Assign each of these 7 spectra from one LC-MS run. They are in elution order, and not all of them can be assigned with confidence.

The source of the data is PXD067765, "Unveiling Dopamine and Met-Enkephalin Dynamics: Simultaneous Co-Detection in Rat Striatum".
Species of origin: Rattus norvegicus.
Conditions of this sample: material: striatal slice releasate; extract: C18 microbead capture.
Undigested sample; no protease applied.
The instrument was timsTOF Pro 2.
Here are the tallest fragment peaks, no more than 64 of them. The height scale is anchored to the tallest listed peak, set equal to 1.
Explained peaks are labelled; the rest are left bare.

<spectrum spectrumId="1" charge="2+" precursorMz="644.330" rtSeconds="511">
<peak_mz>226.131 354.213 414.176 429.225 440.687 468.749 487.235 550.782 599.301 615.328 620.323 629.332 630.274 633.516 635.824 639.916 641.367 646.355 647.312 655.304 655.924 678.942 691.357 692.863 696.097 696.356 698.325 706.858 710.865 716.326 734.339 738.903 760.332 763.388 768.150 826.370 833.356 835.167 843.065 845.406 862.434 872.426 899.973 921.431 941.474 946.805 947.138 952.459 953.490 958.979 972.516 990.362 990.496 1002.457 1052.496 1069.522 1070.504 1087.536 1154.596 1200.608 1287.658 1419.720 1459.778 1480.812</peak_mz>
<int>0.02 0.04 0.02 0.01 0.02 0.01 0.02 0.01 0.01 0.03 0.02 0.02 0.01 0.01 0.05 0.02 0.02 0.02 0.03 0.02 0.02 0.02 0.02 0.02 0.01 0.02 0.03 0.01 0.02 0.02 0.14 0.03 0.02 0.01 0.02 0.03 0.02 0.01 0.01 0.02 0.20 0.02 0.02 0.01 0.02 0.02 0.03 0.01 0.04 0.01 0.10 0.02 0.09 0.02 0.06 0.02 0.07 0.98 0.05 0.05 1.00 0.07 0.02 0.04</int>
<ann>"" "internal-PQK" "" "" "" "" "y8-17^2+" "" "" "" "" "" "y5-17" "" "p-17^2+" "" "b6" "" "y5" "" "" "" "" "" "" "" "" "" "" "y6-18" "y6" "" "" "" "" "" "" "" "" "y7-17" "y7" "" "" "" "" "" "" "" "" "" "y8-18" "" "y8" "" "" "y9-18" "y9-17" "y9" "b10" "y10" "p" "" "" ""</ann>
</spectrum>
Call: SLPQKSQRTQD (confidence 99%)
Formula: C52H90N18O20
Matched intensity: 75%

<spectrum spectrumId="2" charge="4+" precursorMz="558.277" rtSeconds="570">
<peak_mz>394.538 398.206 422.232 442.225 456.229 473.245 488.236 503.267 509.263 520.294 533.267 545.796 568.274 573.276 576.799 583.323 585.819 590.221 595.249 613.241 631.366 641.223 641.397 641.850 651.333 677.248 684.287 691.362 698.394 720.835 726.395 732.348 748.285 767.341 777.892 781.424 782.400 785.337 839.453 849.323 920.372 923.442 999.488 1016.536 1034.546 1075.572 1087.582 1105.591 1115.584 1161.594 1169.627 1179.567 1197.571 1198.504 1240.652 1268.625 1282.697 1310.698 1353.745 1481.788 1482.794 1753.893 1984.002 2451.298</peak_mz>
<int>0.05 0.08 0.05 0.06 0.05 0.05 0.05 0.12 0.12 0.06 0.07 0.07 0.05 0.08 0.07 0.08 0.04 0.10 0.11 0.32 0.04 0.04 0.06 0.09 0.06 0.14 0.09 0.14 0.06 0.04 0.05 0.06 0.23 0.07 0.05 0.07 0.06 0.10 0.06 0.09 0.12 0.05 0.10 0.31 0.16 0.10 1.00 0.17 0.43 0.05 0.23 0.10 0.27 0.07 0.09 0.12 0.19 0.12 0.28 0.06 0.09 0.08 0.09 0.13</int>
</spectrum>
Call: no peptide assigned

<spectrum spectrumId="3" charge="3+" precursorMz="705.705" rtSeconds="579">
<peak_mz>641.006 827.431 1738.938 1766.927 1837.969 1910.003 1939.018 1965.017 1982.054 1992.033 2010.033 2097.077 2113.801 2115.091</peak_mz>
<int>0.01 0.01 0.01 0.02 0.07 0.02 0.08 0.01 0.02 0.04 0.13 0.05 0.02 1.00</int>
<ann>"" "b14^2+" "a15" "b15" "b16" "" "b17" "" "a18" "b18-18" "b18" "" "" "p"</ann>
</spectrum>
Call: [Acetyl]-ASQKRPSQRHGSKYLATAS (confidence 70%) or none of these (confidence 30%)

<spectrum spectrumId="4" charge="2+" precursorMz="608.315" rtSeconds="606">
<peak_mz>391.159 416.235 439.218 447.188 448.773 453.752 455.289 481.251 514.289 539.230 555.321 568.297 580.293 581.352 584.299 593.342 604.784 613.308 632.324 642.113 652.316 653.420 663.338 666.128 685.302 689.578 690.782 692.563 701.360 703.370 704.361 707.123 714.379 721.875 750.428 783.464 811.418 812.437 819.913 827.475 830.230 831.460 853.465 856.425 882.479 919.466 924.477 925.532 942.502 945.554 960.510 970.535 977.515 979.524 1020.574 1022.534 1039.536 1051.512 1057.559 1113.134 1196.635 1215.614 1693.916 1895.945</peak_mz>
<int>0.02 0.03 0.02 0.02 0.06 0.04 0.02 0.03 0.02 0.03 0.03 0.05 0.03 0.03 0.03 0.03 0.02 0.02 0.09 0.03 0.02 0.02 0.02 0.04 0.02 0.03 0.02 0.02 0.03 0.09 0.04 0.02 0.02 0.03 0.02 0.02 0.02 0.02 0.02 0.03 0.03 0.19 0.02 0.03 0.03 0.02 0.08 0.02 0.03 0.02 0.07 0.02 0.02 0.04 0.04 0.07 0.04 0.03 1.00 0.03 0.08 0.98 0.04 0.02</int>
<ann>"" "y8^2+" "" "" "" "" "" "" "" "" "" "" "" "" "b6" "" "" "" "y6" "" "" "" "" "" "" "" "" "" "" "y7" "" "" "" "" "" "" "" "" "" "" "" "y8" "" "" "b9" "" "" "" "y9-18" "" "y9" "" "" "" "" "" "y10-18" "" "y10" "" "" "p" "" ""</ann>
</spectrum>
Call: SAPEKARAASLD (confidence 90%) or GTPEKASERAGL (confidence 5%)
Formula: C50H86N16O19
Matched intensity: 62%

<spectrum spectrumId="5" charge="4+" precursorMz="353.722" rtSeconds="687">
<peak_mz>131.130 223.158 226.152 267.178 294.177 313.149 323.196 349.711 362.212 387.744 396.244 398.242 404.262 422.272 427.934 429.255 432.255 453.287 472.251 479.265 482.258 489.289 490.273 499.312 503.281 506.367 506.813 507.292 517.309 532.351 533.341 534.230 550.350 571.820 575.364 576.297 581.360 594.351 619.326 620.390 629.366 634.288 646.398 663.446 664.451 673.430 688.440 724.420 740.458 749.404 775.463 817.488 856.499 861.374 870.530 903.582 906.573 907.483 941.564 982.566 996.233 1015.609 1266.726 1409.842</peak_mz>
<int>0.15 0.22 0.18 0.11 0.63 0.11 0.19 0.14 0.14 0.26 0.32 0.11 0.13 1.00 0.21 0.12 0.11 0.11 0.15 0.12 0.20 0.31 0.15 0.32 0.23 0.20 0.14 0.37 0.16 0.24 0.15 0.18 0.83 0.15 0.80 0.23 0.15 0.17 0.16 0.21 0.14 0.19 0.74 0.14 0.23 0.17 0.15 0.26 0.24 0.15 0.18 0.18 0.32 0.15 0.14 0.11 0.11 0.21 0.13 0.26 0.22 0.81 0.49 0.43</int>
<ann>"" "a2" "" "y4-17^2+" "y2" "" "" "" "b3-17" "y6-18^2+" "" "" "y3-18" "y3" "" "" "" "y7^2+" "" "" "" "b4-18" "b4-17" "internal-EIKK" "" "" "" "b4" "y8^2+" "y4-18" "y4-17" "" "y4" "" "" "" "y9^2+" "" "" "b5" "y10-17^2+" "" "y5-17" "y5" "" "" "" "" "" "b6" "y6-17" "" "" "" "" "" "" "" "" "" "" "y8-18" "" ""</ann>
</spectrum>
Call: HLKQIEIKKFK (confidence 99%)
Formula: C67H114N18O15
Matched intensity: 48%

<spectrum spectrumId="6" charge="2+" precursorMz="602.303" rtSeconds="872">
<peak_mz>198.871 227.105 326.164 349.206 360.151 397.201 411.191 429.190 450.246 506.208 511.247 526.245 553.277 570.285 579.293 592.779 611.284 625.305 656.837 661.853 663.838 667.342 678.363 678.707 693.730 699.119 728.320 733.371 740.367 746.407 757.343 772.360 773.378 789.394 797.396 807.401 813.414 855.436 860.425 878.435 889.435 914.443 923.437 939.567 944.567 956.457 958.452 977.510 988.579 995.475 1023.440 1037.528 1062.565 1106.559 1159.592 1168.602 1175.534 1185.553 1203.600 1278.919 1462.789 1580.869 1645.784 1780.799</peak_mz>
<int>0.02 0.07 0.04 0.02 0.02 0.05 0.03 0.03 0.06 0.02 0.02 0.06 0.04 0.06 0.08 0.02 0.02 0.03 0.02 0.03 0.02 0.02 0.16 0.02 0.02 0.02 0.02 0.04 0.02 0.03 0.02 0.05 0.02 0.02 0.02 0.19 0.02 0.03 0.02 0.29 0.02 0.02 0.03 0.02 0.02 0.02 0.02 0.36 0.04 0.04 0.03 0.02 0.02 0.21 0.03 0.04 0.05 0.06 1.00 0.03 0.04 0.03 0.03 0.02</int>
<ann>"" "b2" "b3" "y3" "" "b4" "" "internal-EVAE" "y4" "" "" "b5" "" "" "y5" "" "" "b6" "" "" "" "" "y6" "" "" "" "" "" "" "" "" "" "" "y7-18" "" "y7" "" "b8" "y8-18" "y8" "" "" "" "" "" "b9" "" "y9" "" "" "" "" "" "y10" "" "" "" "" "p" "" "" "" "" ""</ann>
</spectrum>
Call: PEVAEVETTTK (confidence 99%)
Formula: C51H86N12O21
Matched intensity: 69%

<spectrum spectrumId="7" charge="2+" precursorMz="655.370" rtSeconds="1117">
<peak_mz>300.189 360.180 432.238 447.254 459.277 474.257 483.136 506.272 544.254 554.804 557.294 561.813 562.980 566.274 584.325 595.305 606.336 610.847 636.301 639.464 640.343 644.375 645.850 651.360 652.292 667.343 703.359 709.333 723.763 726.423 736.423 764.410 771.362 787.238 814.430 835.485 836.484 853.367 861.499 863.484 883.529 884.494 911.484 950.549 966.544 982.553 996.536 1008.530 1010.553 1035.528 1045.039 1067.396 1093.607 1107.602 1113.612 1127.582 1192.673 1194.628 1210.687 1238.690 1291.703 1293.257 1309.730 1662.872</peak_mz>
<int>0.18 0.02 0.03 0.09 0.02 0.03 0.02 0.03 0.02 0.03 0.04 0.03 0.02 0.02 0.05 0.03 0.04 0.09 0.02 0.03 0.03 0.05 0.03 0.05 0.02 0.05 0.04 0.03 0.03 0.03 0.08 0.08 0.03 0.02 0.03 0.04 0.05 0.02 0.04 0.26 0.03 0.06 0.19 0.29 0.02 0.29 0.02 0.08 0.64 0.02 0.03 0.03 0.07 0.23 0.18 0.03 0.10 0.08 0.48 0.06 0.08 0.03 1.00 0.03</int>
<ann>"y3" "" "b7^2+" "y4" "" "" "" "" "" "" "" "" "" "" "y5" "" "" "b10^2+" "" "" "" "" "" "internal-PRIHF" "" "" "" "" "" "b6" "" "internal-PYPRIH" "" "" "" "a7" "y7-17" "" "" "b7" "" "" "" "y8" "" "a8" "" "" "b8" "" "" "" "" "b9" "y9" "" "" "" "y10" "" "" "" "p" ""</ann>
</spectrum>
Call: VPYPRIHFPLA (confidence 99%)
Formula: C65H96N16O13
Matched intensity: 68%